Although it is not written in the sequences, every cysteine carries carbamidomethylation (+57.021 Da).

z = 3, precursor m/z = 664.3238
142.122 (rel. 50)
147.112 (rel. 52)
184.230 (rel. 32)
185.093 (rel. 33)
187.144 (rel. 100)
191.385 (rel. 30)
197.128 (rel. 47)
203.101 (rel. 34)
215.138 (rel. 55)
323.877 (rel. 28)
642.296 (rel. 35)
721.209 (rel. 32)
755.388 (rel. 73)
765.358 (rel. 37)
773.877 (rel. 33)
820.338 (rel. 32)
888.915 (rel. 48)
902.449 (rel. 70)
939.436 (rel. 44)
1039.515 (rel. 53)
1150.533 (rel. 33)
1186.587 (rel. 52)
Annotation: y1 = 147.11, internal TT-H2O = 185.09, a2 = 187.14, b2-H2O = 197.13, internal TT = 203.10, b2 = 215.14, y7 = 755.39, y13-NH3^2 = 765.36, y13^2 = 773.88, y15^2 = 888.92, y8 = 902.45, y16^2 = 939.44, y9 = 1039.52, y10 = 1186.59
Best match: LTTEQTMFHFISGYTSK, 99%
PTMs: none | Calculated mass: 1989.9506 Da | Mass error: -0.5 ppm | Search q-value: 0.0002 | Taxon: Aspergillus brasiliensis | Measured neutral mass: 1989.950 Da | Order not fixed by the main ion series: T3-E4, Q5-M7, I11-S16

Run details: The sample was sourced from Aspergillus brasiliensis CBS 101740. Sample conditions: strain: CBS 101740; material: conidia; treatment: pulsed light; dose: 1.24 J/cm2. Digestion enzyme: trypsin. Data were collected on Q Exactive HF.